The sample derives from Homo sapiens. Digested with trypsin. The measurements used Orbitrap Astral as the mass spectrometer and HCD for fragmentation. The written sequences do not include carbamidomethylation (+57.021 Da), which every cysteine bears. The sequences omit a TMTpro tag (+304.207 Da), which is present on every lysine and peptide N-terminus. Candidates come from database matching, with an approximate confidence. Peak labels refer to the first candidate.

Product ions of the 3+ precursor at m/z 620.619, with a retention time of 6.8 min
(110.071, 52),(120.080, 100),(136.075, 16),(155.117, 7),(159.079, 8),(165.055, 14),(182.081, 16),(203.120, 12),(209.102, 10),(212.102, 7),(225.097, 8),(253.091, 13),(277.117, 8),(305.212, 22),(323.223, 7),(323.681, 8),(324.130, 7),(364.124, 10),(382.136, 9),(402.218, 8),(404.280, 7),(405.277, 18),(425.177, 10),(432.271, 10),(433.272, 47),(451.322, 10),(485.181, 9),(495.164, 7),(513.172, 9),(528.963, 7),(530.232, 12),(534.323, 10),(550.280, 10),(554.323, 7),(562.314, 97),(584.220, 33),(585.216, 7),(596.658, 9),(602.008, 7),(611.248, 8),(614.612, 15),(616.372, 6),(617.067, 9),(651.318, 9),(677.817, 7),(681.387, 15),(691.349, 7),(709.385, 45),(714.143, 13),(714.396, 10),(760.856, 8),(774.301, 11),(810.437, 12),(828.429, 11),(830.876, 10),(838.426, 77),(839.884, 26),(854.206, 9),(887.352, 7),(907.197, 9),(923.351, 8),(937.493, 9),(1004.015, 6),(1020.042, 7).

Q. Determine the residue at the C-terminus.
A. The residue is tyrosine (Y).

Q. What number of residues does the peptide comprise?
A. Residue count: 13.

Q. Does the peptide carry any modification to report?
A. No, none to report.

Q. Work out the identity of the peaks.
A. 182.081 y1, 923.351 y8, 433.272 b1, 562.314 b2, 709.385 b3, 838.426 b4, 937.493 b5, 760.856 b10++, 839.884 b12++, 530.232 y5-H2O, 774.301 y7-H2O, 830.876 b12-H2O++, 405.277 a1, 534.323 a2, 681.387 a3, 614.612 parent-H2O+++, 209.102 int. HA, 225.097 int. DH-CO, 253.091 int. DH, 277.117 int. EF, 324.130 int. DHA, 364.124 int. EDH-H2O, 382.136 int. EDH, 513.172 int. MEDH, 110.071 imm H, 120.080 imm F, 136.075 imm Y, 305.212 whole tag

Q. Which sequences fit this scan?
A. QEFEVMEDHAGTY (99%)

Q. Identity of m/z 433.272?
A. The identity of the m/z 433.272 peak is b1: the first residue (Q), charge 1+.

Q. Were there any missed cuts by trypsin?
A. No missed sites.

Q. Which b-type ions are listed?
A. b1, b2, b3, b4, b5, b10 and b12.